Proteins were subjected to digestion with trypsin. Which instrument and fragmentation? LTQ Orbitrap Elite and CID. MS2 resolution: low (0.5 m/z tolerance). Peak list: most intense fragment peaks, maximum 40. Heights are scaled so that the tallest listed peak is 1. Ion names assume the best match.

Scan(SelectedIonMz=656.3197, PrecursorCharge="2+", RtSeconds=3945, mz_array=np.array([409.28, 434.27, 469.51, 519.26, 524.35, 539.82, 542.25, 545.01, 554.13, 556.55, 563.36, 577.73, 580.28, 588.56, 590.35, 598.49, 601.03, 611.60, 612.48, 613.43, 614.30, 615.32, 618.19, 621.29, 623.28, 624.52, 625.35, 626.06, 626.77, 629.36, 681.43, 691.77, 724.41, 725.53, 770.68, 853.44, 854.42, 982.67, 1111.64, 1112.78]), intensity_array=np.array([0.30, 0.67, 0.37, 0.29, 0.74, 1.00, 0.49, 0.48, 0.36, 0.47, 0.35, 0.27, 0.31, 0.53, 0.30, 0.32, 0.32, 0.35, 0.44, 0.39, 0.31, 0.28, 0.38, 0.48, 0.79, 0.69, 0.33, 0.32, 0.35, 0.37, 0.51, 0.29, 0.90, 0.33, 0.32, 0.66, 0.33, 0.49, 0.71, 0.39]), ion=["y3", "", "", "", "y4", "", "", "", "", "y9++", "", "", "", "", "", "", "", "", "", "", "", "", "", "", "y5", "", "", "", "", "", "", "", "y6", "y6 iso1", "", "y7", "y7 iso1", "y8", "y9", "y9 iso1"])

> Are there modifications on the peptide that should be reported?
No reportable modification.

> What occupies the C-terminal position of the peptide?
Lysine (K)

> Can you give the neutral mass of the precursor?
Mass (neutral) 1310.625 Da, computed as (m/z − 1.00728) × 2.

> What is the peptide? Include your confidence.
LSEEETVDYVK
Assignment confidence: very strong

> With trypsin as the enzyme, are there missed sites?
There are none.

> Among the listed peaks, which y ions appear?
y3, y4, y5, y6, y7, y8 and y9.